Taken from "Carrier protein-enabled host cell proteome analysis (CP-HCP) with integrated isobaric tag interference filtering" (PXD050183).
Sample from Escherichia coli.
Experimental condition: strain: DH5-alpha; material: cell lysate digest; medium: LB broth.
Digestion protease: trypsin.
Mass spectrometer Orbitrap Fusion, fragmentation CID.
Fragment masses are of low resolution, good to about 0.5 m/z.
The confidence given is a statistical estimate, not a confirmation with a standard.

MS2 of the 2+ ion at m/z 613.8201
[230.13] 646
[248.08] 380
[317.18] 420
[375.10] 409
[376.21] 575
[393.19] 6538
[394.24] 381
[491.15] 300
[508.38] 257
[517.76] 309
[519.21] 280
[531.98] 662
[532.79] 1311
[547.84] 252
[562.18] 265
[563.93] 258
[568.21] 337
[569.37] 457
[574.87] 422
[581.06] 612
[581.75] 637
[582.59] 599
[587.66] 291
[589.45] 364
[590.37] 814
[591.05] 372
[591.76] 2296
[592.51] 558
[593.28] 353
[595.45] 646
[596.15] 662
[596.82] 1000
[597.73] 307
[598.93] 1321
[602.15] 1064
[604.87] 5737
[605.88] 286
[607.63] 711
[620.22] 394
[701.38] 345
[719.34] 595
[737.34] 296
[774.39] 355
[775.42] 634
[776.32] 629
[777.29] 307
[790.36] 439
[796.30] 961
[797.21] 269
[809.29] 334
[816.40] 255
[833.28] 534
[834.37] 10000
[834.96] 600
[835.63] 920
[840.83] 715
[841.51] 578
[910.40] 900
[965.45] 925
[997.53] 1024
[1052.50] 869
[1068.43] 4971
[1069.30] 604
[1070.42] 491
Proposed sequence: [TMT6plex]-STTTVDMSR (99%)
Modified residues: a TMT 6/10/11-plex tag on the N-terminus
Calculated monoisotopic mass: 1225.6175 Da
Share of listed intensity explained: 45%
Backbone bonds with an ion: 7 of 8
Protein match: Ribosomal RNA large subunit methyltransferase K/L (rlmL, Q8XDB2)
Residues: 563-571
Organism: Escherichia coli
Precursor neutral mass: 1225.626 Da
Marked peaks:
m/z 834.37: b6
m/z 393.19: y3
m/z 604.87: prec-H2O 2+
m/z 965.45: b7
m/z 910.40: y8
m/z 1052.50: b8
m/z 719.34: b5
m/z 376.21: y3-NH3
m/z 317.18: b1
m/z 394.24: y3 M+1
m/z 701.38: b5-H2O
m/z 809.29: y7
m/z 519.21: b3
m/z 816.40: b6-H2O